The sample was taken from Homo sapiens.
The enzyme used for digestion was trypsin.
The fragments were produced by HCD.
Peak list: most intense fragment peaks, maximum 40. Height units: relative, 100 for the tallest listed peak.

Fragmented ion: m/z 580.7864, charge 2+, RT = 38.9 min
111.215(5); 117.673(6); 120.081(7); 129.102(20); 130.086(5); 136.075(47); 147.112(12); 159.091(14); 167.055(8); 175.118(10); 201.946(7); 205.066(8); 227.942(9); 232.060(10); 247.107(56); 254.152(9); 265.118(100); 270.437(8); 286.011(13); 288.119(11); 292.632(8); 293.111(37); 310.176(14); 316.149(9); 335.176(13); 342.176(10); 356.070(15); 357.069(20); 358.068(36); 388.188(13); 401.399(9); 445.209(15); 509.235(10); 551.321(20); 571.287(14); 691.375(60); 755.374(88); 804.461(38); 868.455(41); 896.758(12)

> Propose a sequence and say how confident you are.
EYLGM[Oxidation]LQYK
ID confidence: 99%

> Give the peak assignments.
y1	147.11
y2	310.18
y4	551.32
y6	755.37
y7	868.46
b2	293.11
y1-H2O	129.10
y1-NH3	130.09
y6-CH4SO	691.38
y7-CH4SO	804.46
b3-H2O	388.19
b4-H2O	445.21
a2	265.12
int. GM[Oxidation]	205.07
Y immonium	136.08

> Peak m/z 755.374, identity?
m/z 755.374, ion y6, the last 6 residues (GMLQYK), charge 1+.